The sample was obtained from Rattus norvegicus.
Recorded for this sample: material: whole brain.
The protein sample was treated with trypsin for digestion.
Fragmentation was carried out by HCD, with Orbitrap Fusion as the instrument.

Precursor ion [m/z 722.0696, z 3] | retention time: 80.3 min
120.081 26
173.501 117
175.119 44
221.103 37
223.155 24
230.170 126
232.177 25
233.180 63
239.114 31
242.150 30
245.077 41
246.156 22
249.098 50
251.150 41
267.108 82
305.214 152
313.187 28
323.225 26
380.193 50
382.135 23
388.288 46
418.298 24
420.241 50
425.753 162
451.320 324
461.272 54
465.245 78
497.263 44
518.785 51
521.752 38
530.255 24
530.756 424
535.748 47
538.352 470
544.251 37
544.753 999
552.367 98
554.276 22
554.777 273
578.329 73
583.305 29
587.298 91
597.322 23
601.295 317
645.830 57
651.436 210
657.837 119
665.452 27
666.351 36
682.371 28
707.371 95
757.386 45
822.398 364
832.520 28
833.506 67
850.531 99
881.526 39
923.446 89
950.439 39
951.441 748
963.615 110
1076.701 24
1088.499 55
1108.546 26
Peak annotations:
ion	m/z
y1	451.32
y2	538.35
y3	651.44
y5	850.53
y6	963.62
y7	1076.70
b1	465.25
b2	578.33
b3	707.37
b4	822.40
b5	951.44
b6	1088.50
b6^2+	544.75
b7^2+	601.30
b8^2+	657.84
b10^2+	757.39
y5-18	832.52
y5-17	833.51
b6-18^2+	535.75
a5	923.45
int(HL-28)	223.16
int(EH-28)	239.11
int(LQ)	242.15
int(ED)	245.08
int(EH-18)	249.10
int(HL)	251.15
int(EH)	267.11
int(LQA)	313.19
int(EHL)	380.19
int(DEH)	382.14
intact tag	305.21
Suggested sequence: (+304.21)-C(+57.02)LEDEHLLQAISK(+304.21)
Match probability: 0.99
Modifications: a TMTpro tag on the N-terminus, carbamidomethylation on C1 and a TMTpro tag on K13 | Monoisotopic mass: 2163.1855 Da | Mass error: +0.7 ppm | Bond coverage: 11 of 12 | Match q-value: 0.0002 | Measured neutral mass: 2163.187 Da | Residues the ladder does not order: Q9-A10